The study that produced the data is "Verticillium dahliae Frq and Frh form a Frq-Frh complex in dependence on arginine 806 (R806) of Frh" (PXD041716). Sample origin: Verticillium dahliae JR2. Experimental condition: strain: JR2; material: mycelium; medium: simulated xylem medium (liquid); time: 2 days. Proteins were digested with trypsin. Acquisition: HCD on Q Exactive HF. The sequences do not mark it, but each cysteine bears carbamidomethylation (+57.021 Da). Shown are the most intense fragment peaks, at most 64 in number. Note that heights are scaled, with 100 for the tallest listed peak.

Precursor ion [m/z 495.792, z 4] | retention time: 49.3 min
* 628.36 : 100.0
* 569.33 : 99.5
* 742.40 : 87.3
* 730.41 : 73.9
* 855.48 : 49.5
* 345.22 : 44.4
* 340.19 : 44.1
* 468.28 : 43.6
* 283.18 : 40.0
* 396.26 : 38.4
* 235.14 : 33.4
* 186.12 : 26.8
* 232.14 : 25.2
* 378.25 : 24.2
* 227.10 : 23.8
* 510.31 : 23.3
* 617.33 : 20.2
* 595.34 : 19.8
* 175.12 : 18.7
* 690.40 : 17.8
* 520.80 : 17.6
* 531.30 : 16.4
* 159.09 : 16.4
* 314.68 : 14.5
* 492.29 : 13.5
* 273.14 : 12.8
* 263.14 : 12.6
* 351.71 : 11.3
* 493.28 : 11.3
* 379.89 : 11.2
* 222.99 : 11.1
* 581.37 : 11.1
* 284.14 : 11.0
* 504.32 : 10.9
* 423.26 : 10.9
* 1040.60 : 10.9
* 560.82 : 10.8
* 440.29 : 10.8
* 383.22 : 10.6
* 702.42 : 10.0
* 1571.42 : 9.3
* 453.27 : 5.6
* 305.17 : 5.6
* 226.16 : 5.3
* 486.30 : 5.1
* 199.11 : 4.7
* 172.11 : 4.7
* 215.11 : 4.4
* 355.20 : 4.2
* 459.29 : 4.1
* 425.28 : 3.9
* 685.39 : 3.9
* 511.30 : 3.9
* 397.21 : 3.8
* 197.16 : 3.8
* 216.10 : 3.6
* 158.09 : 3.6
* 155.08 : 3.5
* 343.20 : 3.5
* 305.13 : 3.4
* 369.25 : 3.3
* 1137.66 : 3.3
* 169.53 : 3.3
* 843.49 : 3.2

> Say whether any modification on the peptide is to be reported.
None to report.

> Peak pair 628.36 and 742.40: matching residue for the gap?
Subtraction gives 114.04, which matches the residue mass of asparagine (N) (114.04).

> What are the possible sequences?
* YVKPELLPGKINPWIGR: 99%

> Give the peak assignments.
628.36: y5; 569.33: y10++; 742.40: y6; 730.41: b6; 855.48: y7; 345.22: y3; 340.19: int(PEL); 468.28: int(KPEL); 283.18: int(PGK); 396.26: int(LPGK); 235.14: a2; 186.12: int(GK); 232.14: y2; 227.10: int(PE); 510.31: int(PGKIN); 617.33: b5; 175.12: y1; 520.80: y9++; 531.30: y4; 159.09: imm. W; 314.68: y5++; 492.29: y8++; 263.14: b2; 379.89: y10+++; 284.14: int(PW); 1040.60: y9; 560.82: y10-NH3++; 702.42: a6; 453.27: int(PELL); 226.16: int(KP); 199.11: int(PE-CO); 215.11: y2-NH3; 355.20: int(KPE); 158.09: y1-NH3; 155.08: int(PG); 1137.66: y10; 843.49: b7